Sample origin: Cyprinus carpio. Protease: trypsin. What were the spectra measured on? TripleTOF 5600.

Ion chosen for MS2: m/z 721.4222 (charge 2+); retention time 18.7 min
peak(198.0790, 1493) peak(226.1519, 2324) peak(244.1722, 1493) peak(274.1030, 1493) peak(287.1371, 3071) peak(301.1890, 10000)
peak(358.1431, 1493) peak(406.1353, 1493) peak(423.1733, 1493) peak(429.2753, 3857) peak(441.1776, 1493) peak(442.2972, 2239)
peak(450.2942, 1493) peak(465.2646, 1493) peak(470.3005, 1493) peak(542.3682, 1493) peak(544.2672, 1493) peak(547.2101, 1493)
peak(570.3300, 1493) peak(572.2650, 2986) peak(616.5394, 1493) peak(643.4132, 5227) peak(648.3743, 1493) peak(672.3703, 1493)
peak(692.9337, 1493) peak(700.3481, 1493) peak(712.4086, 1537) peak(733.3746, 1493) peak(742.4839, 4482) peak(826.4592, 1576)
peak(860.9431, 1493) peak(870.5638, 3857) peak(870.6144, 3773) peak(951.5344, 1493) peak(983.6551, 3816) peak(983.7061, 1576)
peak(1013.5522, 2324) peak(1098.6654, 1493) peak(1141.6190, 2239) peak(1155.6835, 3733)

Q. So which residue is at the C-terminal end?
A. K (lysine).

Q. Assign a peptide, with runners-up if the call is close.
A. GAGTGDLKVTIKGPK
Assignment confidence: 99%

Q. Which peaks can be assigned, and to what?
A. 274.1030 = int. TGD, 287.1371 = b4, 301.1890 = y3, 429.2753 = y4, 441.1776 = b6-18, 542.3682 = y5, 572.2650 = b7, 643.4132 = y6, 648.3743 = b14^2+, 712.4086 = precursor-18^2+, 742.4839 = y7, 870.5638 = y8, 983.6551 = y9, 1013.5522 = b11

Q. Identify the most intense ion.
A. m/z: 301.1890 | Ion: y3 | Description: the last 3 residues (GPK), charge 1+

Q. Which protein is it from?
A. Filamin A, alpha (actin binding protein 280) (A0A8C1QJH5), residues 513 to 527; the same sequence is also encoded elsewhere (other genes: 27).

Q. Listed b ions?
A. b4, b7, b11 and b14.